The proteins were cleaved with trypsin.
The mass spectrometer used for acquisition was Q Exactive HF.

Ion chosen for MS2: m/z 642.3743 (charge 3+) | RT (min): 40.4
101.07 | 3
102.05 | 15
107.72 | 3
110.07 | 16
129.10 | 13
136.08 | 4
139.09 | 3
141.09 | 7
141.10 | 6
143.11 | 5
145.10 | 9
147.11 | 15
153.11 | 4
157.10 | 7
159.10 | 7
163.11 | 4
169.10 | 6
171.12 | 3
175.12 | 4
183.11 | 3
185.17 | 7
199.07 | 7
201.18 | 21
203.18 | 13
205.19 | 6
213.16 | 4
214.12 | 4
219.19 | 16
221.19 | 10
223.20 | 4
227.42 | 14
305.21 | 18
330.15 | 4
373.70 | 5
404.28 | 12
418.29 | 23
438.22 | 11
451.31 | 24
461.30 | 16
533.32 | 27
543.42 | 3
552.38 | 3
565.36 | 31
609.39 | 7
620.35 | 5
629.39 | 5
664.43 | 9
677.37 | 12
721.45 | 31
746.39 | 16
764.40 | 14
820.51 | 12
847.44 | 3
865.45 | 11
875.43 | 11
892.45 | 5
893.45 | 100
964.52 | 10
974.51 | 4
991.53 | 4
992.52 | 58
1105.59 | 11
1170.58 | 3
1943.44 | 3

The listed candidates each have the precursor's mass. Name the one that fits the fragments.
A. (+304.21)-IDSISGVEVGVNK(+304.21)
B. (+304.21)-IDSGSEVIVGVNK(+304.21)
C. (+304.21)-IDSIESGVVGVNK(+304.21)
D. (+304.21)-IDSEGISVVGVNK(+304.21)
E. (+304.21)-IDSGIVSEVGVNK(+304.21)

B = (+304.21)-IDSGSEVIVGVNK(+304.21). Matched fragment ions of the b and y series: 9 for A, 13 for B, 9 for C, 9 for D and 10 for E.

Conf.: confident
Peak assignments: 102.05 (Imm-E); 129.10 (int(VG-CO)); 157.10 (int(VG)); 185.17 (int(VI-CO)); 213.16 (int(VI)); 214.12 (int(VN)); 305.21 (intact tag); 418.29 (b_1); 451.31 (y_1); 533.32 (b_2); 565.36 (y_2); 620.35 (b_3); 664.43 (y_3); 677.37 (b_4); 721.45 (y_4); 746.39 (b_5-H2O); 764.40 (b_5); 820.51 (y_5); 865.45 (a_6); 875.43 (b_6-H2O); 893.45 (b_6); 974.51 (b_7-H2O); 992.52 (b_7); 1105.59 (b_8)